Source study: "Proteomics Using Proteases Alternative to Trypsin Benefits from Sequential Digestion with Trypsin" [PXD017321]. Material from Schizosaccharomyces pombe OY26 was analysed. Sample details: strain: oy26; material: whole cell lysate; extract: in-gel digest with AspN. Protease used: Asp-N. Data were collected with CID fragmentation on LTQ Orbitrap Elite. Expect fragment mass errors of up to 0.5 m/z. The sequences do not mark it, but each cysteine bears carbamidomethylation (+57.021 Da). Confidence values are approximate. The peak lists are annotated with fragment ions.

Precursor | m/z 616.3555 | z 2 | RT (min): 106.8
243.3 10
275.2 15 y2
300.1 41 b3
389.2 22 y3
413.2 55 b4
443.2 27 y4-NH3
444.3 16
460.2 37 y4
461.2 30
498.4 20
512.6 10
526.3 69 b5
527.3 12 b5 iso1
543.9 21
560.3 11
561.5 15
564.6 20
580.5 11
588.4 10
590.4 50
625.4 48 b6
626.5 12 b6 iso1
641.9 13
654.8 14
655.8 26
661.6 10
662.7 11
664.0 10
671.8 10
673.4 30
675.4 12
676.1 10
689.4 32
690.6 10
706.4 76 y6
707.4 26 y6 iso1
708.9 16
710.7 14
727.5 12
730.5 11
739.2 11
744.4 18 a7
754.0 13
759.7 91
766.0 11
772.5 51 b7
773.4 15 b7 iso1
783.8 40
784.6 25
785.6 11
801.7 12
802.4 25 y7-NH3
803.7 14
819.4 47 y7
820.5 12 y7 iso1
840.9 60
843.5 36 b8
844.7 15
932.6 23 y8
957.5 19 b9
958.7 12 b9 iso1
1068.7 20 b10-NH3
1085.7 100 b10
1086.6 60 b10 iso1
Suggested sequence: DALLLVFANKQ
ID confidence: near certain, 99%
Alternatives: nothing close
Modified residues: none
Error: -0.6 ppm
Bond coverage: 8 of 10
From protein: ADP-ribosylation factor 1 (arf1, P36579)
Measured neutral mass: 1230.696 Da